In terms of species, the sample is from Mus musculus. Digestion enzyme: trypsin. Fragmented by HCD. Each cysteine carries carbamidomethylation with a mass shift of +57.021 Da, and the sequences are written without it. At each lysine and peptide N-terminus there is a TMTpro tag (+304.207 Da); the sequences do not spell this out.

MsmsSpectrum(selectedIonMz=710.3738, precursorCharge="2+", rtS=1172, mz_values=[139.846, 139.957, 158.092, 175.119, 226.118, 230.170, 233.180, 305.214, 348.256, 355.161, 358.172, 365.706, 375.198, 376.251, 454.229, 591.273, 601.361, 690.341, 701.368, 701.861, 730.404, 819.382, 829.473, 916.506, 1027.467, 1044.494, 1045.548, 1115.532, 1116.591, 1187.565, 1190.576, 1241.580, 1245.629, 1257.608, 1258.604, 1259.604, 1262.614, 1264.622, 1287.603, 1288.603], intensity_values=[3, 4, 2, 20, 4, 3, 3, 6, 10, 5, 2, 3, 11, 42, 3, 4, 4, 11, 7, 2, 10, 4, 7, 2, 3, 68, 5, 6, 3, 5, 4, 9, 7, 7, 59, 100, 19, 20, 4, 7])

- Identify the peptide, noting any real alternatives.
  - APQEVSEAER (99%)

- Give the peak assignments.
  175.119 [y1+ +R]; 375.198 [y3+ +AE]; 591.273 [y5+ +SE]; 690.341 [y6+ +V]; 819.382 [y7+ +E]; 1044.494 [y9+ +PQ]; 376.251 [b1+ +A]; 601.361 [b3+ +PQ]; 730.404 [b4+ +E]; 829.473 [b5+ +V]; 916.506 [b6+ +S]; 1045.548 [b7+ +E]; 1116.591 [b8+ +A]; 1245.629 [b9+ +E]; 158.092 [y1-NH3+]; 358.172 [y3-NH3+]; 1027.467 [y9-NH3+]; 348.256 [a1+]; 701.368 [precursor-H2O++]; 701.861 [precursor-NH3++]; 226.118 [internal PQ]; 355.161 [internal PQE]; 454.229 [internal PQEV]; 305.214 [cleaved tag]

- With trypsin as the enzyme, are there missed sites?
  None.